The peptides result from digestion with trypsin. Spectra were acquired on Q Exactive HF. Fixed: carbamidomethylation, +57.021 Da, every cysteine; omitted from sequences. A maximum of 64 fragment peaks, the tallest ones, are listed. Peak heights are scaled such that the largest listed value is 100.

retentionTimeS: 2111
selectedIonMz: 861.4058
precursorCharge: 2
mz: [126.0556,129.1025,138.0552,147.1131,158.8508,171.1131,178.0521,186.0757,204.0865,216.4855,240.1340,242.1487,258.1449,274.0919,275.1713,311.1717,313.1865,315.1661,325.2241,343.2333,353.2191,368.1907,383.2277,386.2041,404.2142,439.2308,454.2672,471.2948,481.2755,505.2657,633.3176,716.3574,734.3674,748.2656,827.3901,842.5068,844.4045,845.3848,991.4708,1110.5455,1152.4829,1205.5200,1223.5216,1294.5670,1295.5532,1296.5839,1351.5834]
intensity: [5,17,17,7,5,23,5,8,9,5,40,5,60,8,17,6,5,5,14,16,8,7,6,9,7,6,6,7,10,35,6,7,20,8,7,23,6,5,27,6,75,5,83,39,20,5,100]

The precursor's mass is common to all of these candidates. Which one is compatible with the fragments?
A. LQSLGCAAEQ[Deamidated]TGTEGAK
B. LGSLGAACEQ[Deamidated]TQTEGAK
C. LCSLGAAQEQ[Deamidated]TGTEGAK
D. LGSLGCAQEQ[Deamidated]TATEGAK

B
Totals of matched b and y ions: 6 for A, 12 for B, 4 for C and 8 for D.

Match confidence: strong, 95%
Explained peaks: y1-H2O = 129.1025 | y1 = 147.1131 | b2 = 171.1131 | b3-H2O = 240.1340 | int LGA = 242.1487 | b3 = 258.1449 | y3 = 275.1713 | int LGAA = 313.1865 | int GSLG = 315.1661 | b4-H2O = 353.2191 | y4-H2O = 386.2041 | y4 = 404.2142 | b6-H2O = 481.2755 | y5 = 505.2657 | y6 = 633.3176 | y7-H2O = 716.3574 | y7 = 734.3674 | y10 = 1152.4829 | y11-H2O = 1205.5200 | y11 = 1223.5216 | y12 = 1294.5670 | y13 = 1351.5834